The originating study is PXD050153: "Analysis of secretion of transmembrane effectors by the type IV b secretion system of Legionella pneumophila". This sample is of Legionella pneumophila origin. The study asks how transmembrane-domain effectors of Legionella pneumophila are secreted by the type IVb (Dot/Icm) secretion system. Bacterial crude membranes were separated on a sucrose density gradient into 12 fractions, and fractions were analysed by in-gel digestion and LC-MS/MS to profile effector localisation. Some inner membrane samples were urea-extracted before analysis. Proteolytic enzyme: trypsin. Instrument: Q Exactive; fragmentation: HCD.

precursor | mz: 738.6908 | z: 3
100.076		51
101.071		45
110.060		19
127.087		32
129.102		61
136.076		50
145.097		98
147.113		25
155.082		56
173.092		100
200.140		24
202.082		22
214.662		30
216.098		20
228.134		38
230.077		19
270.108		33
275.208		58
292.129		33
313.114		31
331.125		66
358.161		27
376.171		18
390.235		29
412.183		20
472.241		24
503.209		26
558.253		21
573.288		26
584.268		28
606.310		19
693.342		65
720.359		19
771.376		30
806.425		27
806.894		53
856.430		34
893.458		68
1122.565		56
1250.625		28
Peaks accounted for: [(173.092, "b2"), (145.097, "a2"), (893.458, "y8"), (331.125, "int. TDN"), (693.342, "y6"), (129.102, "y1-H2O"), (275.208, "y2"), (155.082, "b2-H2O"), (1122.565, "y10"), (806.894, "y14^2"), (136.076, "imm Y"), (101.071, "imm Q"), (856.430, "y15^2"), (292.129, "int. YQ"), (270.108, "b3-H2O"), (313.114, "int. TDN-H2O"), (771.376, "y13^2"), (390.235, "y3"), (584.268, "b6-H2O"), (1250.625, "y11"), (806.425, "y7"), (503.209, "b5"), (147.113, "y1"), (202.082, "int. DN-CO"), (216.098, "int. NT"), (230.077, "int. DN"), (606.310, "y5")]
ID: ATDNTVAYQQTQSLSTDDKK (firm)
PTMs: none
Elemental formula: C91H148N26O38
Calculated mass: 2213.0448 Da
Mass error: +2.6 ppm
Bond coverage: 13 of 19
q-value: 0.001
Source protein: DNA polymerase III subunit gamma/tau (dnaZX, Q5ZRX2)
Precursor neutral mass: 2213.051 Da
Order not fixed by the main ion series: A1-T2, D3-T5, Y8-Q9, T11-Q12, T16-D17